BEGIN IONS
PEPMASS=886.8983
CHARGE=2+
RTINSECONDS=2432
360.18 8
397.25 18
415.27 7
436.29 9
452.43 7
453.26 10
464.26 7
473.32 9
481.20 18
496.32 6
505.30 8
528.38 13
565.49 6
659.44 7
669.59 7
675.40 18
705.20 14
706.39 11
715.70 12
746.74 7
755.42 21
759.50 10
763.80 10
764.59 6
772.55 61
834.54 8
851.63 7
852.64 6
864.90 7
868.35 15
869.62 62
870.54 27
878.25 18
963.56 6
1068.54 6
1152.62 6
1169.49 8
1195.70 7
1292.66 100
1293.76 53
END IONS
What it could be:
* NDNHPMTEETWATVK (confidence 99%)
Chemical formula: C75H113N21O27S | Mass error: -0.8 ppm | Matched intensity: 50% | Protein match: Phosphoenolpyruvate carboxykinase (ATP) (pckA, A0A1M6AEM9) | Protein positions: 85-99 | Taxon: Butyrivibrio fibrisolvens | Measured neutral mass: 1771.782 Da
Explained peaks:
453.26 → a4
464.26 → b4-17
473.32 → y8-18^2+
481.20 → b4
715.70 → y12^2+
772.55 → y13^2+
834.54 → y7
878.25 → precursor-18^2+
963.56 → y8
1068.54 → b9
1169.49 → b10
1195.70 → y10
1292.66 → y11
1293.76 → y11 isotope

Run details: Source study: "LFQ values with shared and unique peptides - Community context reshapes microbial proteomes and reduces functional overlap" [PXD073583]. Synthetic consortia of gut-derived bacteria were grown as single cultures, pairwise cultures and four-member communities in YCFA medium with wheat straw fiber or fructose as the carbon source. Proteomes of cell pellets and supernatants were profiled to test how community partners, versus carbon source, shape each species' protein abundance and functional overlap. Digestion protease: trypsin. The experiment used CID for fragmentation. Fragment m/z values are accurate only to about 0.5.